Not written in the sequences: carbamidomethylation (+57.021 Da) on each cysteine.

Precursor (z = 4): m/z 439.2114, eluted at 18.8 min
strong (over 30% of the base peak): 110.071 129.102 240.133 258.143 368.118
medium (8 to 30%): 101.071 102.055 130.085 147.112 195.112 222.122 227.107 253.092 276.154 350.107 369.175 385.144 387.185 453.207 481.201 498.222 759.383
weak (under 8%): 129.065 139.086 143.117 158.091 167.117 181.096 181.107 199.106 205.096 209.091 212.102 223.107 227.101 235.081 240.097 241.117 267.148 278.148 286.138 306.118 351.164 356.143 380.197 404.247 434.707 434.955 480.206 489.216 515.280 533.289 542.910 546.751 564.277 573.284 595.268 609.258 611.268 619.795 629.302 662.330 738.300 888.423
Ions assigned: 101.07 immonium Q | 102.06 immonium E | 110.07 immonium H | 129.10 y1-H2O | 130.09 y1-NH3 | 147.11 y1 | 199.11 internal-EP-CO | 209.09 internal-EP-H2O | 227.10 internal-EP | 235.08 b2-H2O | 253.09 b2 | 258.14 y2-H2O | 267.15 y4^2 | 276.15 y2 | 350.11 b3-H2O | 356.14 internal-EPE | 368.12 b3 | 369.18 internal-EKE-H2O | 380.20 y6^2 | 387.19 internal-EKE | 404.25 y3 | 434.71 precursor-H2O^4 | 434.96 precursor-NH3^4 | 453.21 a4 | 481.20 b4 | 489.22 b8-H2O^2 | 498.22 b8^2 | 515.28 y4-H2O | 533.29 y4 | 546.75 b9^2 | 564.28 y9-H2O^2 | 573.28 y9^2 | 609.26 b5 | 611.27 b10^2 | 662.33 y5 | 738.30 b6 | 759.38 y6 | 888.42 y7
Plausible peptides:
* HDDIQEKEPEEKEK 0.99
Chemical formula: C73H116N20O30; Calculated mass: 1752.8166 Da; Mass error: -0.1 ppm; Intensity explained: 77%

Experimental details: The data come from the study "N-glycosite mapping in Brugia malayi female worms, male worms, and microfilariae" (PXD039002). In terms of species, the sample is from Brugia malayi. The study maps N-linked glycosylation sites across the proteome of the filarial parasite Brugia malayi at three host stages: adult female worms, adult male worms and microfilariae. Tryptic peptides were deglycosylated with PNGase F in 18O water, either without enrichment (total) or after Fbs1-GYR enrichment of N-glycopeptides. Each stage sample was a pooled lysate analysed in technical triplicate. Experimental condition: material: whole worms; time: adult male; treatment: PNGase F deglycosylation in 18O water; extract: total tryptic peptides (no enrichment). The sample was digested using trypsin. Analysis was carried out on Q Exactive.